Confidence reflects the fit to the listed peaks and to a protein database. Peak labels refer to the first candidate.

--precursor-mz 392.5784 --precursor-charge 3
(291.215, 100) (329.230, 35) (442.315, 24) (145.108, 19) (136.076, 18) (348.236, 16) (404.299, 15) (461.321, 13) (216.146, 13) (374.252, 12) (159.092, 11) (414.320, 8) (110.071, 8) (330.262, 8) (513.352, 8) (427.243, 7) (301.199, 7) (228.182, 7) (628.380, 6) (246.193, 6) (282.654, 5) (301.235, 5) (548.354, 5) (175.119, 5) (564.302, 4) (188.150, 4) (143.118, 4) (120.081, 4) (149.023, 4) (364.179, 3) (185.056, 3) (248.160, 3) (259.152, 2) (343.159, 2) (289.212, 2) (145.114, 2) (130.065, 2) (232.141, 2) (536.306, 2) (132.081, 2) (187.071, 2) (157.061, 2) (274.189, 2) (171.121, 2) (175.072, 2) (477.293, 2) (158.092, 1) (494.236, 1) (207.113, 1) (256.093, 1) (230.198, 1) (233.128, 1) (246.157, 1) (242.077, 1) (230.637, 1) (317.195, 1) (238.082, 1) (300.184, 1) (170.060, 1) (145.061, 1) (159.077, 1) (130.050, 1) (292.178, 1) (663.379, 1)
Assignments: 291.22 (y1) | 404.30 (y2) | 461.32 (y3) | 548.35 (y4) | 663.38 (y5) | 216.15 (b1) | 329.23 (b2) | 442.32 (b3) | 513.35 (b4) | 628.38 (b5) | 274.19 (y1-NH3) | 188.15 (a1) | 301.24 (a2) | 414.32 (a3) | 145.06 (int(SG)) | 159.08 (int(AD-CO)) | 187.07 (int(AD)) | 145.11 (cleaved tag)
Assignment: (itraq4)-ALIADSGLK(itraq4)
Certainty: 0.99
Mods: an iTRAQ 4-plex tag on the N-terminus and an iTRAQ 4-plex tag on K9 | Formula: C47[13C]6H94N12[15N]2O15 | Matched intensity: 60% | Bonds covered: 8 of 8 | Protein match: Succinate--CoA ligase [ADP-forming] subunit beta, mitochondrial (Sucla2, Q9Z2I9) | Residues: 418-426 | Precursor neutral mass: 1174.713 Da | Order not fixed by the main ion series: none

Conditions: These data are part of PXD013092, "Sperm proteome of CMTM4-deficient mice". The analysed material came from Mus musculus. Recorded for this sample: material: sperm; itraq mix: Cmtm4 knockout and wild type. The protease used was trypsin. The mass spectrometer used for acquisition was Q Exactive.